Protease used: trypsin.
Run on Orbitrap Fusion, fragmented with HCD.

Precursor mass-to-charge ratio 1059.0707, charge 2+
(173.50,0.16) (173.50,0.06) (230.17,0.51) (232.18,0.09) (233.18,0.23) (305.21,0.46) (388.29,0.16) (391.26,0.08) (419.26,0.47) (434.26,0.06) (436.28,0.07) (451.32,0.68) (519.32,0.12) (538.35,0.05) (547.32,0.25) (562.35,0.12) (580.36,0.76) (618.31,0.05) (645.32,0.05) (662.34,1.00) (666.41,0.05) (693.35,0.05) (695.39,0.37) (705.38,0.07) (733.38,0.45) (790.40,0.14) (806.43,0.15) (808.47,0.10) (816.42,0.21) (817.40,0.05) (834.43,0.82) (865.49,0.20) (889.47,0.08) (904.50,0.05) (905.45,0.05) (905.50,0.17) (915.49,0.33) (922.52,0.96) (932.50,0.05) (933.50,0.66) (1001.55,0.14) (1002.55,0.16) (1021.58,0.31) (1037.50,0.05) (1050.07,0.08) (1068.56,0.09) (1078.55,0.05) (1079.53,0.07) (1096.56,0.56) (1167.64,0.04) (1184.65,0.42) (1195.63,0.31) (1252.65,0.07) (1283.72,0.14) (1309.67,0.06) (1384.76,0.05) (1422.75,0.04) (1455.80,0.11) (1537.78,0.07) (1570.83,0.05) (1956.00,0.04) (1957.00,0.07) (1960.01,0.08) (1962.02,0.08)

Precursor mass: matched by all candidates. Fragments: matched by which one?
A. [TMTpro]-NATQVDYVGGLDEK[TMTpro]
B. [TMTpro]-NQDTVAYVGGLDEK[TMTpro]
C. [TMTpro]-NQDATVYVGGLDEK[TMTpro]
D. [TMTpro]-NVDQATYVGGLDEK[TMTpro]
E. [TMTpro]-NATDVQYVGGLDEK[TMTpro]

Candidate C: [TMTpro]-NQDATVYVGGLDEK[TMTpro]. Matched b and y ion counts: 16 for A, 20 for B, 24 for C, 16 for D and 16 for E.

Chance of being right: 99%
Explained peaks:
305.21  intact tag
391.26  a1
419.26  b1
451.32  y1
519.32  a2
547.32  b2
562.35  y2-H2O
580.36  y2
645.32  b3-NH3
662.34  b3
695.39  y3
705.38  a4
733.38  b4
806.43  a5
808.47  y4
816.42  b5-H2O
817.40  b5-NH3
834.43  b5
865.49  y5
904.50  y6-H2O
905.50  a6
915.49  b6-H2O
922.52  y6
933.50  b6
1021.58  y7
1050.07  precursor-H2O^2+
1068.56  a7
1078.55  b7-H2O
1079.53  b7-NH3
1096.56  b7
1167.64  a8
1184.65  y8
1195.63  b8
1252.65  b9
1283.72  y9
1309.67  b10
1384.76  y10
1422.75  b11
1455.80  y11
1537.78  b12
1570.83  y12